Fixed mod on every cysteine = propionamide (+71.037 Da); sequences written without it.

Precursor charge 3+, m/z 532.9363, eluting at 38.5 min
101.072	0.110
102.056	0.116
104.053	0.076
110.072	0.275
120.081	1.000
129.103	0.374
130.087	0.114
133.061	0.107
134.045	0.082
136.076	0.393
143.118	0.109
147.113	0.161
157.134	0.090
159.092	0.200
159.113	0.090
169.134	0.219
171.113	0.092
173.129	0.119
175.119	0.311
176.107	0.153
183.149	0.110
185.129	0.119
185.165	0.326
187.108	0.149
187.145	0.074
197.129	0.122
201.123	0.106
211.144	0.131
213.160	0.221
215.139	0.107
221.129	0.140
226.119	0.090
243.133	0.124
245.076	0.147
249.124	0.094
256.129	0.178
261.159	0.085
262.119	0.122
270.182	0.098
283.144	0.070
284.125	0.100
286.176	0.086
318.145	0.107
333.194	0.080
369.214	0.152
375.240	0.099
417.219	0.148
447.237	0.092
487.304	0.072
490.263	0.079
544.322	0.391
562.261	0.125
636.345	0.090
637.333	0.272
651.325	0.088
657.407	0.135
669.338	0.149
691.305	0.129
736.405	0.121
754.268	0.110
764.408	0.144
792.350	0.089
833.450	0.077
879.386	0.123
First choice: FTSVVLASTEDNWK (almost certain)
Modifications: none
Elemental formula: C72H109N17O24
Measured neutral mass: 1595.787 Da
Order taken from the database: F1-T2, S3-A7
Matched peaks: 120.081 (immonium F), 129.103 (y1-H2O), 159.092 (immonium W), 147.113 (y1), 417.219 (b4-H2O), 221.129 (a2), 691.305 (y5), 562.261 (y4), 879.386 (y7), 102.056 (immonium E), 130.087 (y1-NH3), 318.145 (b3-H2O), 249.124 (b2), 447.237 (y3), 792.350 (y6), 286.176 (SVV internal), 333.194 (y2)

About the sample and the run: Proteins were digested with trypsin. Recorded on Q Exactive.